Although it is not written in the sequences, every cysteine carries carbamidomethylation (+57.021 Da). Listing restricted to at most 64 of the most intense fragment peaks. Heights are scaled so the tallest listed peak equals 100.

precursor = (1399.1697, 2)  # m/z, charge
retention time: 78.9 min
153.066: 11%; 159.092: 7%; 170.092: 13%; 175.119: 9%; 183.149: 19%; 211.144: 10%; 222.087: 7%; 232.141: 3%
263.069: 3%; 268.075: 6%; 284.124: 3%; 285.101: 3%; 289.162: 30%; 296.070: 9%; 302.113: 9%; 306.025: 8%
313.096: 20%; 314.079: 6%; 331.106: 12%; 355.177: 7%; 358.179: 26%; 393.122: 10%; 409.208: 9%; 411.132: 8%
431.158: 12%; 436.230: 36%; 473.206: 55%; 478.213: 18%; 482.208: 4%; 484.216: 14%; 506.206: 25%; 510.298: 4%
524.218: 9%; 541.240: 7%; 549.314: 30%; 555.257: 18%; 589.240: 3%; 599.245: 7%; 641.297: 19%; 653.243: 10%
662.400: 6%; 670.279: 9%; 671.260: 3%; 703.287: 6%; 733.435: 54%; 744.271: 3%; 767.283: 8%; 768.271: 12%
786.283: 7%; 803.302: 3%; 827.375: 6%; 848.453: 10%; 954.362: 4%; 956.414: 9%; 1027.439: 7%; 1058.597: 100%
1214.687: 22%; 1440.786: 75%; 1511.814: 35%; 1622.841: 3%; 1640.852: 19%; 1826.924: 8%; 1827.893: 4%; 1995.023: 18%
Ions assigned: 175.12 is y_1; 232.14 is y_2; 289.16 is y_3; 436.23 is y_4; 549.31 is y_5; 662.40 is y_6; 733.44 is y_7; 848.45 is y_8; 1058.60 is y_10; 1214.69 is y_12; 1440.79 is y_14; 1511.81 is y_15; 1640.85 is y_16; 1826.92 is y_17; 1995.02 is y_19; 331.11 is b_2; 541.24 is b_4; 803.30 is b_6; 1622.84 is y_16-H2O; 313.10 is b_2-H2O; 314.08 is b_2-NH3; 411.13 is b_3-NH3; 524.22 is b_4-NH3; 670.28 is b_5-H2O; 671.26 is b_5-NH3; 786.28 is b_6-NH3; 954.36 is b_8-NH3; 183.15 is internal PI-CO; 211.14 is internal PI; 263.07 is internal M[Oxidation]D; 284.12 is internal DPA; 355.18 is internal PAW; 358.18 is internal PIM[Oxidation]; 431.16 is internal M[Oxidation]DPA; 473.21 is internal PIM[Oxidation]D; 484.22 is internal PAWE; 555.26 is internal PAWEA; 641.30 is internal PIM[Oxidation]DPA; 159.09 is imm W
Ranking:
1. [Acetyl]-QCPIM[Oxidation]DPAWEAPEGVPIDAIIFGGR, 0.35
2. another sequence or form, 0.65
Measured neutral mass: 2796.325 Da

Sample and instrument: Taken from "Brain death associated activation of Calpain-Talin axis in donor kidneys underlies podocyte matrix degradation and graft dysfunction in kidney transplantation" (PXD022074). Sample origin: Homo sapiens. Sample details: run type: fraction series; material: kidney cortex biopsy, pooled; fraction: gel slice 11. The peptides result from digestion with trypsin. Data were collected on Q Exactive HF.